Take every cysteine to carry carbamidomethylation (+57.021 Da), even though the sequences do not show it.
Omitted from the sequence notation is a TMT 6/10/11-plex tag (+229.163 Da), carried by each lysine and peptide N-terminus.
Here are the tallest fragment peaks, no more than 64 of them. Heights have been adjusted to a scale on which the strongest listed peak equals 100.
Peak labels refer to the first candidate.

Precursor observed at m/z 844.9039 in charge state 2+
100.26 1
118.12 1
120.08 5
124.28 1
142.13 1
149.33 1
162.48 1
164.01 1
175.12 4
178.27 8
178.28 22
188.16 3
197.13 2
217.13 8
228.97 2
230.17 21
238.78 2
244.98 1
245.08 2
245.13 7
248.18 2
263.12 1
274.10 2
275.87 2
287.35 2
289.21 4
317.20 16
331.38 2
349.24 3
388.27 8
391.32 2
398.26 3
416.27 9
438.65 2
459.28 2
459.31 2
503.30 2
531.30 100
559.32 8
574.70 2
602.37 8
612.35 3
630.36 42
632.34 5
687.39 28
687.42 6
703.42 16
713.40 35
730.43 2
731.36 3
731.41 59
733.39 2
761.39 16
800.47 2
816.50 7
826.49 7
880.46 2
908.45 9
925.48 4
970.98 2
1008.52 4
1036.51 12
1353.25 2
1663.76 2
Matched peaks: 120.08 = imm(F), 230.17 = tag ion, 245.08 = y2-NH3, 503.30 = b3, 632.34 = b4, 733.39 = a5, 761.39 = b5, 880.46 = a6, 908.45 = b6, 1008.52 = a7, 1036.51 = b7
First choice: TTAEEFQPFFNE (prob. 0.70); alternatively something unlisted (prob. 0.30)

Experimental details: Species in the dataset: Canis lupus familiaris and Angiostrongylus vasorum. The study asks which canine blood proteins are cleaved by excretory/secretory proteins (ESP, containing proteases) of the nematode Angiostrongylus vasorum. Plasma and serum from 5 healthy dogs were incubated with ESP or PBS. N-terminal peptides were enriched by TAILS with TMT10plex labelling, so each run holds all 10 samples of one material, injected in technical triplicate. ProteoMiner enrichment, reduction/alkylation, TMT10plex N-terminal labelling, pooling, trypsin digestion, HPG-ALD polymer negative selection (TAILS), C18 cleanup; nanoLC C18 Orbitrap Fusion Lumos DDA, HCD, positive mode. The sample: material: serum; health: healthy; tmt channels: Angiostrongylus vasorum ESP-treated and PBS control, 5 dogs each; extract: post-polymer N-terminal peptides (TAILS). Protease for the digest: trypsin. Instrument: Orbitrap Fusion Lumos (fragmentation by HCD).